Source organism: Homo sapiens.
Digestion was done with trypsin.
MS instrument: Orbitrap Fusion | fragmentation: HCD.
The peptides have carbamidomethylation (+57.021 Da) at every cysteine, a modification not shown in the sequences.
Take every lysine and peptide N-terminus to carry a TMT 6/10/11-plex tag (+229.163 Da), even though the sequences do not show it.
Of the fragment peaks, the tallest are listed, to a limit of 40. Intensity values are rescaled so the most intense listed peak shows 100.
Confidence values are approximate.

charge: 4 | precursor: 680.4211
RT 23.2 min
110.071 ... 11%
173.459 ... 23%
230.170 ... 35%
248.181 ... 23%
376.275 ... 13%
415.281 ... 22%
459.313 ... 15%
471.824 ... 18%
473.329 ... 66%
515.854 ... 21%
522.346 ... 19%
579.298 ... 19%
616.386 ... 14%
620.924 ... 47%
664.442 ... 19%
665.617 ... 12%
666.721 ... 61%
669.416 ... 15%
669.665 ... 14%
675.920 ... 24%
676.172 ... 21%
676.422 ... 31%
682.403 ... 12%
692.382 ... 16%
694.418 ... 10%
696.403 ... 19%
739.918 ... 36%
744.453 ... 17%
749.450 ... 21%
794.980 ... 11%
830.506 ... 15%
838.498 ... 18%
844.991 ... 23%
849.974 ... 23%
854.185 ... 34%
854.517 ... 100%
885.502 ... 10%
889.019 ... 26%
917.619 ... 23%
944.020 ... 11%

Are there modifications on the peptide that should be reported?
No, there is none to report.

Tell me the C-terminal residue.
K (lysine).

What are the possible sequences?
IKELTSTCSPIISKPK, probability 0.99

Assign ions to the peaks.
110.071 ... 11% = ?
173.459 ... 23% = ?
230.170 ... 35% = whole tag
248.181 ... 23% = ?
376.275 ... 13% = y1
415.281 ... 22% = b3 2+
459.313 ... 15% = y4 2+
471.824 ... 18% = b4 2+
473.329 ... 66% = y2
515.854 ... 21% = y5 2+
522.346 ... 19% = b5 2+
579.298 ... 19% = ?
616.386 ... 14% = b7 2+
620.924 ... 47% = y7 2+
664.442 ... 19% = y8 2+
665.617 ... 12% = ?
666.721 ... 61% = ?
669.416 ... 15% = ?
669.665 ... 14% = ?
675.920 ... 24% = parent-H2O 4+
676.172 ... 21% = parent-NH3 4+
676.422 ... 31% = parent-NH3 4+ 13C
682.403 ... 12% = ?
692.382 ... 16% = ?
694.418 ... 10% = ?
696.403 ... 19% = b8 2+
739.918 ... 36% = b9 2+
744.453 ... 17% = y9 2+
749.450 ... 21% = b14 3+
794.980 ... 11% = y10 2+
830.506 ... 15% = ?
838.498 ... 18% = y11 2+
844.991 ... 23% = b11 2+
849.974 ... 23% = ?
854.185 ... 34% = ?
854.517 ... 100% = ?
885.502 ... 10% = ?
889.019 ... 26% = y12 2+
917.619 ... 23% = y4
944.020 ... 11% = ?

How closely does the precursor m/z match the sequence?
By calculation the m/z is 680.4207, which means an error of +0.6 ppm.